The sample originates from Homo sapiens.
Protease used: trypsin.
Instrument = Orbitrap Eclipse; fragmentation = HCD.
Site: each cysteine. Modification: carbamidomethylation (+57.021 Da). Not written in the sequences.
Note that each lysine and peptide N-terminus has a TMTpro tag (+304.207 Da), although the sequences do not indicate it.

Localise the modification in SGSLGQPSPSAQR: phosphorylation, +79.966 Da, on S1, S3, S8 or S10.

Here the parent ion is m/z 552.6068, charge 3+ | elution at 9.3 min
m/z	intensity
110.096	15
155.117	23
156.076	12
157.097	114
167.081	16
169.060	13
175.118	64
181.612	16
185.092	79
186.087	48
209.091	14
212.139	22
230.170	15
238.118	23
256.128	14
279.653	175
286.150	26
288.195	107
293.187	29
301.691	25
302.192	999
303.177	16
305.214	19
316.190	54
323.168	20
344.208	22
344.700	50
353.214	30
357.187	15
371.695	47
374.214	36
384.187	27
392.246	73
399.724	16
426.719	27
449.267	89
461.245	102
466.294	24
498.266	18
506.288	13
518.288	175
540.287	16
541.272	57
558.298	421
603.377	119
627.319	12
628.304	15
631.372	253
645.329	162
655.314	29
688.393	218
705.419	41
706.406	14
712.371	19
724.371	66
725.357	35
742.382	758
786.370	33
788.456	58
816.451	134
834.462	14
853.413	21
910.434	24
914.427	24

Assigned site S3: SGS[Phospho]LGQPSPSAQR. b1 at 392.246 and b2 at 449.267: consistent with S3, not with S1. For y7^2+ at 371.695, y6 at 645.329 and y7 at 742.382, S3 gives a match and placement on S8 gives none. Agreement with y5^2+ at 279.653, y5 at 558.298 and y7 at 742.382 is found for S3 but not for S10.

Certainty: confident, 99%
Peak labels:
internal PS-CO	157.10
internal PS-H2O	167.08
y1	175.12
internal PS	185.09
internal GQ	186.09
internal PSA-H2O	238.12
internal PSA	256.13
y5^2+	279.65
y2-NH3	286.15
y2	303.18
cleaved tag	305.21
y6^2+	323.17
y3-NH3	357.19
y7^2+	371.70
y3	374.21
internal PSAQ	384.19
b1	392.25
y8-H2O^2+	426.72
b2	449.27
y4	461.25
b3-H3PO4	518.29
y5-H2O	540.29
y5-NH3	541.27
y5	558.30
y6-H2O	627.32
y6-NH3	628.30
b4-H3PO4	631.37
y6	645.33
b5-H3PO4	688.39
y7-H2O	724.37
y7-NH3	725.36
y7	742.38
b5	786.37
b6-H3PO4	816.45
y8-NH3	853.41
y9-NH3	910.43
b6	914.43